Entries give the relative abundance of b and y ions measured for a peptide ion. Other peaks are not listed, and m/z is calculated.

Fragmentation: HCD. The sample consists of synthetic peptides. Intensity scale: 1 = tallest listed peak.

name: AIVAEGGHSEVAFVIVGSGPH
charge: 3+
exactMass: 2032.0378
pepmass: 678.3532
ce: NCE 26
mz: [156.077,185.128,253.130,277.140,284.197,310.151,333.682,355.234,383.216,397.183,454.204,456.751,476.230,484.277,525.764,553.273,561.283,634.817,666.357,684.351,718.370,735.378,740.893,765.425,775.392,790.428,822.410,839.913,875.431,912.494,924.966,951.453,983.531,1050.521,1082.599,1121.559,1268.627,1298.674,1367.695,1480.779]
i: [0.150,0.340,0.150,0.020,0.150,0.210,0.070,0.040,0.030,0.220,1.000,0.030,0.070,0.020,0.210,0.880,0.500,0.450,0.800,0.310,0.010,0.010,0.060,0.260,0.060,0.020,0.010,0.070,0.240,0.140,0.360,0.110,0.070,0.130,0.020,0.390,0.240,0.010,0.130,0.010]
ann: ["y1","b2","y2","y6++","b3","y3","y7++","b4","y8++","y4","y5","y9++","b10++","b5","b11++","y6","b12++","b13++","y7","b14++","y14++","b8","b15++","y8","y16++","b16++","b9","y17++","y18++","y9","y19++","b10","y10","b11","y11","b12","b13","y13","b14","b15"]

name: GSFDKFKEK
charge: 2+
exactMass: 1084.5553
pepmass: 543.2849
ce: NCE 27
mz: [145.061,147.113,276.155,292.129,340.211,397.724,404.250,407.156,470.232,471.258,514.774,535.251,551.319,679.414,682.320,794.441,810.414,939.457,941.509]
i: [0.140,0.500,0.270,0.040,0.070,0.090,0.190,0.290,0.140,1.000,0.410,0.180,0.470,0.520,0.330,0.570,0.260,0.620,0.250]
ann: ["b2","y1","y2","b3","y5++","y6++","y3","b4","b8++","y7++","y8++","b5","y4","y5","b6","y6","b7","b8","y7"]

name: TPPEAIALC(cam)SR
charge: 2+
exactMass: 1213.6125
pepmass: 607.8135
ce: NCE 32
mz: [175.119,199.108,262.151,296.160,422.182,425.203,496.240,508.763,535.266,557.290,606.303,609.324,719.387,790.424,919.467,1016.519]
i: [0.020,0.320,0.020,0.030,0.050,0.030,0.030,0.250,0.090,0.970,0.250,0.020,0.150,0.240,0.150,1.000]
ann: ["y1","b2","y2","b3","y3","b4","b5","y9++","y4","y10++","y5","b6","y6","y7","y8","y9"]

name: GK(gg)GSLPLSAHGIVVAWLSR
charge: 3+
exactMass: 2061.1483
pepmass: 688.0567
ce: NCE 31
mz: [175.119,262.151,300.167,531.788,557.304,560.299,561.314,569.330,632.352,648.365,666.375,731.420,753.433,809.975,830.488,853.491,882.002,943.572,944.526,1000.594,1137.653,1295.722]
i: [0.020,0.020,0.150,0.040,0.080,0.030,0.040,0.060,0.060,0.070,0.020,0.070,0.520,0.110,0.100,0.130,1.000,0.040,0.040,0.180,0.060,0.030]
ann: ["y1","y2","b2","b10++","b5","b11++","y4","y10++","y5","y12++","b13++","y6","y14++","y15++","y7","y16++","y17++","y8","b18++","y9","y10","y12"]

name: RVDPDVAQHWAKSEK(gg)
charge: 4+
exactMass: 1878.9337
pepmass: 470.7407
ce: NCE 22
mz: [239.119,256.177,261.156,292.145,341.680,371.204,377.198,400.204,431.725,433.226,468.257,477.230,500.254,503.920,509.757,540.602,564.283,583.283,599.802,602.797,605.325,638.315,649.336,676.362,682.352,702.363,706.849,753.389,881.448]
i: [0.020,0.030,0.050,0.120,0.080,0.450,0.060,0.030,0.020,0.140,0.160,0.030,0.120,0.140,0.060,0.030,0.070,1.000,0.480,0.020,0.030,0.060,0.210,0.110,0.230,0.040,0.050,0.030,0.020]
ann: ["y3++","b2","y1","b5++","b6++","b3","b7++","y9+++","y6++","y10+++","b4","y3","y7++","y12+++","b9++","b14+++","y8++","b5","y9++","b10++","y4","b11++","y10++","y5","b6","b12++","y11++","b7","b8"]

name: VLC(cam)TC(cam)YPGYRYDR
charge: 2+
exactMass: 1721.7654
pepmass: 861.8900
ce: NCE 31
mz: [175.119,213.160,373.190,453.209,463.728,474.238,545.259,625.275,634.269,675.798,755.814,797.332,812.356,926.448,1089.511,1548.661]
i: [1.000,0.150,0.180,0.080,0.120,0.040,0.050,0.060,0.040,0.120,0.290,0.050,0.290,0.140,0.060,0.510]
ann: ["y1","b2","b3","y3","y7++","b4","y8++","y9++","b5","y10++","y11++","b6","y12++","y7","y8","b12"]

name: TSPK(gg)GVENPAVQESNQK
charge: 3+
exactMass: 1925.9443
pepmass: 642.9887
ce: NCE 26
mz: [147.113,189.087,275.171,367.177,389.214,407.209,416.712,464.230,476.246,500.757,512.757,528.278,548.275,557.778,585.299,597.809,605.289,622.299,661.839,684.367,700.344,726.360,733.348,813.410,821.413,826.897,832.416,869.940,890.927,903.453,913.456,927.453,1000.506,1095.543,1114.549,1194.611]
i: [0.020,0.280,0.030,0.060,0.070,0.020,0.120,0.140,0.230,0.780,0.170,0.070,0.290,0.080,0.010,0.090,0.400,0.030,0.030,0.080,0.010,0.020,0.910,0.130,0.020,0.010,1.000,0.590,0.010,0.150,0.020,0.390,0.260,0.130,0.030,0.040]
ann: ["y1","b2","y2","y6++","y3","b7++","y7++","b8++","y4","y9++","b9++","b4","b10++","y10++","b5","b11++","y5","y11++","b12++","b6","y13++","b13++","y6","b7","y14++","b15++","y7","y15++","b16++","y8","y16++","b8","y9","b10","y10","b11"]

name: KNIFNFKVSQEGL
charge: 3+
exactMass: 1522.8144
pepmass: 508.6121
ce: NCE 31
mz: [132.102,189.123,243.145,318.166,356.229,446.756,496.290,503.298,539.806,603.835,617.341,668.356,696.867,764.409,892.504,991.572]
i: [1.000,0.720,0.070,0.040,0.240,0.020,0.090,0.180,0.140,0.210,0.090,0.090,0.140,0.200,0.050,0.060]
ann: ["y1","y2","b2","y3","b3","b7++","b8++","b4","b9++","b10++","b5","b11++","b12++","b6","b7","b8"]

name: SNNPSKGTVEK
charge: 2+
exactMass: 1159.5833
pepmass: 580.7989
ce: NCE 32
mz: [147.113,202.082,276.155,316.125,375.224,423.240,476.271,480.261,533.293,537.283,661.388,748.420,786.374,845.473,885.442,959.516,1014.485]
i: [0.260,0.760,0.140,0.100,0.060,0.270,0.040,0.280,0.220,0.060,0.120,0.160,0.070,1.000,0.060,0.160,0.050]
ann: ["y1","b2","y2","b3","y3","y8++","y4","y9++","y5","y10++","y6","y7","b8","y8","b9","y9","b10"]

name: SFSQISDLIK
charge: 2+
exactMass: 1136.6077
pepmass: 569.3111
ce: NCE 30
mz: [147.113,235.108,260.197,322.140,373.281,408.745,450.198,452.261,488.308,563.282,575.340,688.424,816.483,903.515,1050.583]
i: [0.140,0.510,0.100,0.060,0.080,0.020,0.040,0.030,0.050,0.020,0.380,0.460,0.150,1.000,0.010]
ann: ["y1","b2","y2","b3","y3","y7++","b4","y8++","y4","b5","y5","y6","y7","y8","y9"]

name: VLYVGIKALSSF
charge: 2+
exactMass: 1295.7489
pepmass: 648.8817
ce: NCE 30
mz: [166.086,213.160,253.118,340.150,376.223,475.292,524.271,532.313,542.805,645.397,652.366,765.451,822.472,844.529,921.540,957.613,1044.645,1084.604,1197.688]
i: [0.400,1.000,0.310,0.070,0.630,0.060,0.030,0.080,0.030,0.050,0.260,0.100,0.920,0.090,0.420,0.080,0.040,0.490,0.030]
ann: ["y1","b2","y2","y3","b3","b4","y5","b5","y10++","b6","y6","y7","y8","b8","y9","b9","b10","y10","y11"]